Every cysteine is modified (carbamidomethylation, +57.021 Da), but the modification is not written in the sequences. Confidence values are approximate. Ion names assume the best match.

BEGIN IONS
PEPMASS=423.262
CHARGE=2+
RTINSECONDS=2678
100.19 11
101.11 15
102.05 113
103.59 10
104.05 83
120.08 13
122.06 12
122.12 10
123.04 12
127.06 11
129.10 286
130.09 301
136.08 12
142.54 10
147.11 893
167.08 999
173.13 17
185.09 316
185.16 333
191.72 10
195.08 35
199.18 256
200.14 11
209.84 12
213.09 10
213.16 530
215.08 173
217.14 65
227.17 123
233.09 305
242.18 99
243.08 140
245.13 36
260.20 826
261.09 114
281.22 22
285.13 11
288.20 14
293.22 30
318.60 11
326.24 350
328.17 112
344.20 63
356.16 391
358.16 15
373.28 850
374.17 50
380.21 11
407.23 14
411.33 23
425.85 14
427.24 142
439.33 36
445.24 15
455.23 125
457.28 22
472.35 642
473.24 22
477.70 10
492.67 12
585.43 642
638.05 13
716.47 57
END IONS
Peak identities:
147.11  y1 +K
260.20  y2 +I
373.28  y3 +L
472.35  y4 +V
585.43  y5 +L
293.22  y5^2+
716.47  y6 +M
261.09  b2 +EM
374.17  b3 +L
473.24  b4 +V
129.10  y1-H2O
130.09  y1-NH3
242.18  y2-H2O
243.08  b2-H2O
356.16  b3-H2O
455.23  b4-H2O
102.05  a1
233.09  a2
445.24  a4
185.16  LV-CO internal
199.18  LI-CO internal
213.16  LV internal
217.14  ML-CO internal
227.17  LI internal
245.13  ML internal
326.24  LVL internal
344.20  MLV internal
439.33  LVLI internal
457.28  MLVL internal
101.11  immonium K
104.05  immonium M
Candidate sequences:
  EMLVLIK (99%)
Calculated monoisotopic mass: 844.5092 Da
Backbone bonds with an ion: 6 of 6

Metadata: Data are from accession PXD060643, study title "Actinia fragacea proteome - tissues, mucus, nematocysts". The sample material stems from Actinia fragacea. The sample: extract: SDT buffer protein extract, trypsin digest. The protein sample was treated with trypsin for digestion. The mass spectrometer was Q Exactive HF.